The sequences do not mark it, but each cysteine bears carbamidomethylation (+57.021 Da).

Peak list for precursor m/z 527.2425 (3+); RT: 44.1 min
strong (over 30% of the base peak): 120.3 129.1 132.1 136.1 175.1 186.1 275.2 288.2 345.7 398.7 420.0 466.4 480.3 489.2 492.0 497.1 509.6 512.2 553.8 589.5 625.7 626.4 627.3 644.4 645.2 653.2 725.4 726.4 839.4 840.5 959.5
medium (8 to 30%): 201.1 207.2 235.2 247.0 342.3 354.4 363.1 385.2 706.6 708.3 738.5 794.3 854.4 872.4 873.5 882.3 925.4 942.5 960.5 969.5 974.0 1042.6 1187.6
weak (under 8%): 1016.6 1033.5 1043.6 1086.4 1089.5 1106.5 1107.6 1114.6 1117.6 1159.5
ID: NCQAM[Oxidation]SFVNSHLR
Probability correct: 99%
Mods: oxidation on M5
Monoisotopic mass: 1578.7031 Da
Share of listed intensity explained: 50%
Bond coverage: 11 of 12
Residues whose order the peaks leave open: S10-H11
Matched peaks: [(120.3, "F immonium"), (175.1, "y(1)"), (247.0, "a(2)"), (275.2, "b(2)"), (288.2, "y(2)"), (345.7, "b(6)-H2O²⁺"), (354.4, "y(6)-H2O²⁺ or b(6)²⁺"), (363.1, "y(6)²⁺"), (480.3, "y(8)²⁺"), (489.2, "y(12)³⁺"), (512.2, "y(4)"), (553.8, "y(9)²⁺"), (589.5, "y(10)²⁺"), (626.4, "y(5)"), (627.3, "y(5) 13C"), (653.2, "y(11)²⁺"), (708.3, "b(6)"), (725.4, "y(6)"), (726.4, "y(6) 13C"), (872.4, "y(7)"), (942.5, "y(8)-NH3"), (959.5, "y(8)"), (960.5, "y(8) 13C"), (1089.5, "y(9)-NH3"), (1106.5, "y(9)"), (1159.5, "y(10)-H2O")]

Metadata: Origin (species): Danio rerio. Sample details: material: extracellular vesicles. The digestion used trypsin. Spectra from LTQ Orbitrap, fragmentation method HCD. The fragment scans are low resolution (about ±0.5 m/z).